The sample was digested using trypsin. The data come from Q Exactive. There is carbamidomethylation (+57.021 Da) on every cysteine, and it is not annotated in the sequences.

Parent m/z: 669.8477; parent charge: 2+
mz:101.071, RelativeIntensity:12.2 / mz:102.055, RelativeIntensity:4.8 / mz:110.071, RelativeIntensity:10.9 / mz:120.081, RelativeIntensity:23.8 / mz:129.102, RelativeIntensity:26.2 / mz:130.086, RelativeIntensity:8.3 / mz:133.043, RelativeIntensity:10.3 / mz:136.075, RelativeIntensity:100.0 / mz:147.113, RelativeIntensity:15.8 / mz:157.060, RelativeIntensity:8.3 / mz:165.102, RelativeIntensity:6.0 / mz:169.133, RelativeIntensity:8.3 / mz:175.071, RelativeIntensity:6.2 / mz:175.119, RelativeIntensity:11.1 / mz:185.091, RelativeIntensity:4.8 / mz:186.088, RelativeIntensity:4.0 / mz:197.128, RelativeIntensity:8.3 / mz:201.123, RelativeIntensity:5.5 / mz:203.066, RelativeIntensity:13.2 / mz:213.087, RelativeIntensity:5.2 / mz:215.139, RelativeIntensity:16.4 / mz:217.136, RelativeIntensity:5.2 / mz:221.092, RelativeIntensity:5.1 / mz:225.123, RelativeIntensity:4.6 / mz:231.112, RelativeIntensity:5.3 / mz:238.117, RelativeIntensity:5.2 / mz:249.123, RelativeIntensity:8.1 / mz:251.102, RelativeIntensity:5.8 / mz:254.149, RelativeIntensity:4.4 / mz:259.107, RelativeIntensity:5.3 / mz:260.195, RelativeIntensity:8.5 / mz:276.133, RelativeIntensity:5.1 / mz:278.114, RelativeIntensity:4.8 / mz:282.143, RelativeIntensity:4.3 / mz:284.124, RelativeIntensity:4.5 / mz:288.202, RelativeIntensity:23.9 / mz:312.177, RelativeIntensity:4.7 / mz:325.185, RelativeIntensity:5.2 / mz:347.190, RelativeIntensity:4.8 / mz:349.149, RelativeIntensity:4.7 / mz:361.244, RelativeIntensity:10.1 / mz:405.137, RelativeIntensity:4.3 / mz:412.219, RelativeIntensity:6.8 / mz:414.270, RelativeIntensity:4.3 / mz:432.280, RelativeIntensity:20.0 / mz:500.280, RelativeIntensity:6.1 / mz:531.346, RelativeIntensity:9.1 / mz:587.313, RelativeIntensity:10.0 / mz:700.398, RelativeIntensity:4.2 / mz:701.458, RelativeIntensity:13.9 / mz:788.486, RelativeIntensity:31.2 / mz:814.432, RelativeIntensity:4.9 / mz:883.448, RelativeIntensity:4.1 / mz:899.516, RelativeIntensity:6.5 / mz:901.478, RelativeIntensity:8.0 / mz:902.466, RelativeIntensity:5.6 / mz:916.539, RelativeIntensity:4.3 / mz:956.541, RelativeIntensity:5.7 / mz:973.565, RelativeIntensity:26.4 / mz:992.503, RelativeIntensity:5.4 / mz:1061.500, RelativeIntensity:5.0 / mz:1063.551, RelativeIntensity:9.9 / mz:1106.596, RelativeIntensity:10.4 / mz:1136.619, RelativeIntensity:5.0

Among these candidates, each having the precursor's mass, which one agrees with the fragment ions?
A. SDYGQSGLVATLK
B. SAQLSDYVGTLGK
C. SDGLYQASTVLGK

Best fit: A
Number of matched b and y ions: 11 for A, 1 for B and 3 for C.

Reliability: 99%
Fragment annotation:
y1 147.113
y2 260.195
y3 361.244
y4 432.280
y5 531.346
y7 701.458
y8 788.486
y9 916.539
y10 973.565
y11 1136.619
b2 203.066
y1-H2O 129.102
y1-NH3 130.086
y4-H2O 414.270
y9-NH3 899.516
y10-NH3 956.541
b4-H2O 405.137
a2 175.071
int(GQ) 186.088
int(TL-H2O) 197.128
int(TL) 215.139
int(YG) 221.092
int(YGQ) 349.149
immonium Q 101.071
immonium Y 136.075